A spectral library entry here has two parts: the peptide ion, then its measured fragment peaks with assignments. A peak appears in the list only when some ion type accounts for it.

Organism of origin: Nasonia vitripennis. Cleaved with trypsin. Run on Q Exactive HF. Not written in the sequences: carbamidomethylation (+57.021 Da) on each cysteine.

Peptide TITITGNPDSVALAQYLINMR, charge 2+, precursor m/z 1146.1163
175.119 9 y1
187.144 19 a2
215.139 20 b2
273.119 6 int TGN
298.176 25 b3-H2O
306.159 2 y2
316.187 22 b3
411.261 12 b4-H2O
420.201 17 y3
429.269 4 b4
470.223 2 int PDSVA
512.305 4 b5-H2O
530.315 5 b5
533.288 16 y4
569.329 2 b6-H2O
646.369 12 y5
683.372 8 b7-H2O
684.355 6 b7-NH3
701.375 4 b7
795.911 4 y14++
809.434 15 y6
937.495 20 y7
1008.530 34 y8
1121.614 22 y9
1192.651 45 y10
1291.720 12 y11
1378.755 19 y12
1493.779 8 y13
1572.822 2 y14-H2O
1573.806 5 y14-NH3
1590.833 100 y14
1704.882 10 y15
1761.905 27 y16
1862.960 24 y17
Confidence: 0.90

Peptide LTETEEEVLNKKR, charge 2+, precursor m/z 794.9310
175.119 87 y1
187.144 42 a2
197.129 53 b2-H2O
213.087 8 int TE-H2O
215.139 40 b2
231.098 26 int TE
303.214 31 y2
326.170 29 b3-H2O
427.217 10 b4-H2O
431.306 13 y3
445.226 10 b4
545.354 42 y4
572.814 8 y9++
614.344 9 y10-H2O++
623.344 62 y10++
658.434 64 y5
678.859 42 y11-H2O++
687.865 63 y11++
729.396 11 y12-H2O++
729.871 12 y12-NH3++
738.391 57 y12++
757.505 57 y6
785.928 67 precursor-H2O++
786.418 67 precursor-NH3++
886.555 61 y7
1015.585 100 y8
1144.632 58 y9
1245.667 65 y10
1374.731 42 y11
1414.754 15 b12
Confidence: 0.99